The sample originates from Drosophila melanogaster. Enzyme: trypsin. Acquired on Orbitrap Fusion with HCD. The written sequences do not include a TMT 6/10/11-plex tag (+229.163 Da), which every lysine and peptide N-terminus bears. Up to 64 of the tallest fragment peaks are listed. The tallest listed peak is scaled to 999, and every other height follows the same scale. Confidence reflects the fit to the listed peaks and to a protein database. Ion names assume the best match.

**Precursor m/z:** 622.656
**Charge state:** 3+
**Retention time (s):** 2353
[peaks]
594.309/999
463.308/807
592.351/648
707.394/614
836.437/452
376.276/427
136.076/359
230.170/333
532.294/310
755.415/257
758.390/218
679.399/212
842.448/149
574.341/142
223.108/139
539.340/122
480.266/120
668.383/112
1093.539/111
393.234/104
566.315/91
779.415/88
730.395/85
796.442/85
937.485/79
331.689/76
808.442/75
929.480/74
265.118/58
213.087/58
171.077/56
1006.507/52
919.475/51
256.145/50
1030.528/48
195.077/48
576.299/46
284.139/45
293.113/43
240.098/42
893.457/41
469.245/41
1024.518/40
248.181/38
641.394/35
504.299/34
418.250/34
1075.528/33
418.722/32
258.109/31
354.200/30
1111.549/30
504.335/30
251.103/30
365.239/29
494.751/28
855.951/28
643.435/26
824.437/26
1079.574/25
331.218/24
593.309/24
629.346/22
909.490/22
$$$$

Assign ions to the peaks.
594.31 = b3, 463.31 = y2, 592.35 = y3, 707.39 = b4, 836.44 = b5, 376.28 = y1, 136.08 = imm(Y), 230.17 = tag ion, 755.42 = y4, 679.40 = a4, 842.45 = y5, 574.34 = y3-H2O, 223.11 = internal SY-CO, 480.27 = b2, 1093.54 = b8-H2O, 393.23 = b1, 566.32 = a3, 937.49 = b6, 808.44 = a5, 929.48 = y6, 265.12 = internal YE-CO, 1006.51 = b7-H2O, 919.48 = b6-H2O, 1030.53 = y7, 576.30 = b3-H2O, 293.11 = internal YE, 1024.52 = b7, 1111.55 = b8, 251.10 = internal SY, 365.24 = a1, 824.44 = y5-H2O, 909.49 = a6

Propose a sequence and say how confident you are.
YSNIETSSYESK - 99%